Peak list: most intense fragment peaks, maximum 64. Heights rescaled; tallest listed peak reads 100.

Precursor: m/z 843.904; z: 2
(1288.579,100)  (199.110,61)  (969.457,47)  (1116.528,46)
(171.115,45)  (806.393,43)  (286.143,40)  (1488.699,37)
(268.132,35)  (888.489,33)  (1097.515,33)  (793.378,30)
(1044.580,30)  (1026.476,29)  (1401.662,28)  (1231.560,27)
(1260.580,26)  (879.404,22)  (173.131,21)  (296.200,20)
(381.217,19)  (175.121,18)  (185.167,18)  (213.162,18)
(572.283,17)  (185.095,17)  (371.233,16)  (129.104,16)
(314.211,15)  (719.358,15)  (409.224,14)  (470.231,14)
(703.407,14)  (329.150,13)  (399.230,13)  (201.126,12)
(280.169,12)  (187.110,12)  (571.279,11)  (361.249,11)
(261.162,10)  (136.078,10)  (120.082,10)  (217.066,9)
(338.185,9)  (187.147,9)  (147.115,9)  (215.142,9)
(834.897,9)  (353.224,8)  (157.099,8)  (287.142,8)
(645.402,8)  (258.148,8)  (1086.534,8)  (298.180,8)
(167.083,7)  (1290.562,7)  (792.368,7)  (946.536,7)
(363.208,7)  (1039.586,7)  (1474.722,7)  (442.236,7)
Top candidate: TPSLGDFYSFYAYR
P(correct): 99%
Modifications: none; Calculated monoisotopic mass: 1685.7726 Da; Intensity explained: 68%; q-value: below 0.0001; Residues the ladder does not order: F10-Y11
Fragment assignments: 120.082 [imm F], 136.078 [imm Y], 157.099 [PS-CO internal], 167.083 [PS-H2O internal], 171.115 [a2], 173.131 [SL-CO internal], 175.121 [y1], 185.095 [PS internal], 199.110 [b2], 201.126 [SL internal], 258.148 [a3], 268.132 [b3-H2O], 280.169 [PSL-H2O internal], 286.143 [b3], 298.180 [PSL internal], 338.185 [y2], 371.233 [a4], 381.217 [b4-H2O], 399.230 [b4], 409.224 [y3], 470.231 [PSLGD internal], 571.279 [b6], 719.358 [y5], 793.378 [y13²⁺], 806.393 [y6], 834.897 [p-H2O²⁺], 969.457 [y7], 1097.515 [b10-H2O], 1116.528 [y8], 1231.560 [y9], 1260.580 [b11-H2O], 1288.579 [y10], 1401.662 [y11], 1488.699 [y12]

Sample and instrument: The sample: material: bacterial cells; medium: meat simulation medium; time: exponential growth phase. The protease used was trypsin. Instrument: Q Exactive HF-X, HCD.